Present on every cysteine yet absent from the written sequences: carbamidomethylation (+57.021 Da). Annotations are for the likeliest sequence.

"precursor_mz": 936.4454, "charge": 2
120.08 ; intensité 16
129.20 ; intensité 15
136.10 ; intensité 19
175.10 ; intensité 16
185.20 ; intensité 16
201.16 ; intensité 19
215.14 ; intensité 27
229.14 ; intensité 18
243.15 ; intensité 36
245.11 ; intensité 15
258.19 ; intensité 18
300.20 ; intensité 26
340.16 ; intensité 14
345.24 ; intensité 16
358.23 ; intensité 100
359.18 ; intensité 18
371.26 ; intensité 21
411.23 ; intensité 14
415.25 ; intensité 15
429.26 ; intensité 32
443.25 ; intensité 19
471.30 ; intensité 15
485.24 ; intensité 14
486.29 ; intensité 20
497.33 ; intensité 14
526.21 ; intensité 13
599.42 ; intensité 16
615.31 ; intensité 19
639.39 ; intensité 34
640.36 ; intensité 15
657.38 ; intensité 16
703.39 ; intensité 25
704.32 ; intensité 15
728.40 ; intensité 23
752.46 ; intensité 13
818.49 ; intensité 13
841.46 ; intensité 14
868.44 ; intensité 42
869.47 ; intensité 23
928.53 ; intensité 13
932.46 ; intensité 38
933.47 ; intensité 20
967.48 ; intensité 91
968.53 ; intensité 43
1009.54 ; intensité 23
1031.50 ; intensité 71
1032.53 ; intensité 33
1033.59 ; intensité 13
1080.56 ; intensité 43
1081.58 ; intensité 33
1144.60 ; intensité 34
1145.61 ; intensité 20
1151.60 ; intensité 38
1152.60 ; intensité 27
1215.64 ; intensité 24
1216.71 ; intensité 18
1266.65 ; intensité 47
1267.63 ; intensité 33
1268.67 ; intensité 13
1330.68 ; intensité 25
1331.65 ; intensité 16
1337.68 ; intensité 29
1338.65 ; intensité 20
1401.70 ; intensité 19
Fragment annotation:
m/z 120.08: imm(F)
m/z 136.10: imm(Y)
m/z 175.10: y1
m/z 215.14: a2
m/z 243.15: b2
m/z 340.16: b3-H2O
m/z 358.23: b3
m/z 359.18: b3 13C
m/z 443.25: a4
m/z 471.30: b4
m/z 485.24: y3
m/z 639.39: b6-H2O
m/z 640.36: b6-H2O 13C
m/z 657.38: b6
m/z 703.39: y5
m/z 704.32: y5 13C
m/z 728.40: b7
m/z 818.49: y6
m/z 841.46: b8
m/z 932.46: y7
m/z 933.47: y7 13C
m/z 1031.50: y8
m/z 1032.53: y8 13C
m/z 1144.60: y9
m/z 1145.61: y9 13C
m/z 1151.60: b11-H2O
m/z 1215.64: y10
m/z 1216.71: y10 13C
m/z 1330.68: y11
m/z 1331.65: y11 13C
m/z 1401.70: y12
First choice: LEDLADAIVNDFAYM(ox)R
Confidence in the match: 99%
Calculated monoisotopic mass: 1870.8771 Da
Backbone bonds with an ion: 12 of 15
Protein match: GOLD domain-containing protein (A0A913WW57)
Taxon: Exaiptasia diaphana
Measured neutral mass: 1870.876 Da

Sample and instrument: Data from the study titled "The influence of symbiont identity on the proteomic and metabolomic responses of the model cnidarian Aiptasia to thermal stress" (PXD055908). In terms of species, the sample is from Exaiptasia diaphana. Recorded for this sample: material: host tissue fraction (symbionts removed). Enzyme used for proteolysis: trypsin. Peptides were fragmented with HCD and the spectra were recorded on Orbitrap Fusion Lumos. Fragment m/z values are accurate only to about 0.5.